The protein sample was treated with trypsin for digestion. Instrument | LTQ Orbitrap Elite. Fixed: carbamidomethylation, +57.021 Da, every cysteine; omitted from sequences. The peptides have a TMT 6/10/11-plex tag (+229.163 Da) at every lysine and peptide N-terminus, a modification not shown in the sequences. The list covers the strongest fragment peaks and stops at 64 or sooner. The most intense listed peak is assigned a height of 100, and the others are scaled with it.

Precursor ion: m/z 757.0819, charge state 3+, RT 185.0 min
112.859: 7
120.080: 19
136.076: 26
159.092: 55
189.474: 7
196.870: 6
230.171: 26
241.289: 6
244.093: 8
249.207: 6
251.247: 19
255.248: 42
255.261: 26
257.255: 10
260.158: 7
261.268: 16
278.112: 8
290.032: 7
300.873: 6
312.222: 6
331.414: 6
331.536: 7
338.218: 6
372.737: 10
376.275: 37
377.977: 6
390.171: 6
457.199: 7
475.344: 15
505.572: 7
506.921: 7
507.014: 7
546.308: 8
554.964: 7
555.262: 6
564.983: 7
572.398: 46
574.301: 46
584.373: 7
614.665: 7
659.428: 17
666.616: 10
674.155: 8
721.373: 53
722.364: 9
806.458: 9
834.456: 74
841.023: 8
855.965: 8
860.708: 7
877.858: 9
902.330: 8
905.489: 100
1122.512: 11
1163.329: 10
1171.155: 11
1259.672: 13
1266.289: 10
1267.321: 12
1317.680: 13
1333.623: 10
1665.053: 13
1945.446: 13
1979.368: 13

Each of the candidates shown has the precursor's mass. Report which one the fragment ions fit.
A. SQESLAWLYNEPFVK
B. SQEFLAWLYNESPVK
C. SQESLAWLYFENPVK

B, sequence SQEFLAWLYNESPVK. b and y ion matches: 3 for A, 8 for B and 4 for C.

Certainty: 99%
Interpreted peaks:
905.489	b6
834.456	b5
159.092	W immonium
721.373	b4
572.398	y3
574.301	b3
376.275	y1
136.076	Y immonium
230.171	whole tag
120.080	F immonium
659.428	y4
475.344	y2
806.458	a5
278.112	internal-YN
546.308	a3
244.093	internal-NE